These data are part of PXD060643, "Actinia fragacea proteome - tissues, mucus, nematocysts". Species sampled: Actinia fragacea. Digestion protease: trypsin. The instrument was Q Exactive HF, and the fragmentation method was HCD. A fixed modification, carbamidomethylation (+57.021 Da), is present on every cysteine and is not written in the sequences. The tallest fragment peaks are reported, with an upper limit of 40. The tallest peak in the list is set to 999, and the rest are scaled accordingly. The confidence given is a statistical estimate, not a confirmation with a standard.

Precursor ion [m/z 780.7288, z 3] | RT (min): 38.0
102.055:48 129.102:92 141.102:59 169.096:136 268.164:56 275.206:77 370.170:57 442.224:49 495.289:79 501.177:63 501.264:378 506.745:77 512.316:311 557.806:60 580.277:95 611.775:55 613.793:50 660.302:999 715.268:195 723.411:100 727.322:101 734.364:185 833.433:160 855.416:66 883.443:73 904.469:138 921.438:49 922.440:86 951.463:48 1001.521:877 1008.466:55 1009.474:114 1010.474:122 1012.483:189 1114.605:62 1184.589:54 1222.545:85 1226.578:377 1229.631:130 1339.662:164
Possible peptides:
1) KGVNLPNCEVDLPAVSEQDKK [very strong, 99%]
Modifications: only the fixed ones; Bonds covered: 11 of 20; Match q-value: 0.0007; Protein match: Pyruvate kinase (LOC116300021, A0A6P8I9C5); Protein positions: 205-225; Precursor neutral mass: 2339.165 Da
Matched peaks: 102.055 [E immonium], 129.102 [y1-H2O], 169.096 [b2-NH3], 268.164 [b3-NH3], 275.206 [y2], 442.224 [b8^2], 495.289 [b5-NH3], 501.177 [internal PNCE], 501.264 [y9^2], 506.745 [b9^2], 512.316 [b5], 557.806 [y10^2], 613.793 [b11^2], 715.268 [internal PNCEVD], 723.411 [b7], 734.364 [y6], 833.433 [y7], 883.443 [b8], 904.469 [y8], 1001.521 [y9], 1012.483 [b9], 1114.605 [y10], 1226.578 [b11], 1229.631 [y11], 1339.662 [b12]